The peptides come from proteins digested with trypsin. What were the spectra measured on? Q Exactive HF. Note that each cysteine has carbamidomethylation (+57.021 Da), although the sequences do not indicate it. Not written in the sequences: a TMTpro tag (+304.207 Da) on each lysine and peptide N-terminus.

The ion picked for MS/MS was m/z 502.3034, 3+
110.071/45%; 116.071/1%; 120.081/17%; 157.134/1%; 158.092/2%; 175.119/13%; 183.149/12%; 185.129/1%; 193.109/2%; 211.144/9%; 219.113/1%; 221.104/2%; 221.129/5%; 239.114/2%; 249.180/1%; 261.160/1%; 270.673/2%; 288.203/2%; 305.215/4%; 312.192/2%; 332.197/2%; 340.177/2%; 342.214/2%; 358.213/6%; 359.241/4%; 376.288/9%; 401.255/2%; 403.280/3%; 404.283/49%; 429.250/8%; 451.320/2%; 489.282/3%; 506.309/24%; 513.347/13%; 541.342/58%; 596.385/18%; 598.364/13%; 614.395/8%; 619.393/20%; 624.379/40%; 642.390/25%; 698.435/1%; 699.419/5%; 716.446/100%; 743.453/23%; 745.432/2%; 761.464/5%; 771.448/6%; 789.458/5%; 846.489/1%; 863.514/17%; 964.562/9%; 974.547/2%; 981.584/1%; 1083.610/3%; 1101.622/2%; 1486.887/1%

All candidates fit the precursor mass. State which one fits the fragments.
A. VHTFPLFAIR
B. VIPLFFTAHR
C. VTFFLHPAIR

(A)
How many b and y ions match? 13 for A, 3 for B and 5 for C.

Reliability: firm
Fragment matches: 110.071 (immonium H), 120.081 (immonium F), 157.134 (int. AI-CO), 158.092 (y1-NH3), 175.119 (y1), 183.149 (int. PL-CO), 185.129 (int. AI), 211.144 (int. PL), 219.113 (int. FA), 221.104 (int. HT-H2O), 239.114 (int. HT), 261.160 (int. LF), 288.203 (y2), 305.215 (cleaved tag), 332.197 (int. LFA), 342.214 (y3-NH3), 358.213 (int. FPL), 359.241 (y3), 376.288 (a1), 404.283 (b1), 429.250 (int. PLFA), 489.282 (y4-NH3), 506.309 (y4), 513.347 (a2), 541.342 (b2), 614.395 (a3), 619.393 (y5), 624.379 (b3-H2O), 642.390 (b3), 699.419 (y6-NH3), 716.446 (y6), 761.464 (a4), 771.448 (b4-H2O), 789.458 (b4), 846.489 (y7-NH3), 863.514 (y7), 964.562 (y8), 981.584 (b6-H2O), 1083.610 (y9-H2O), 1101.622 (y9)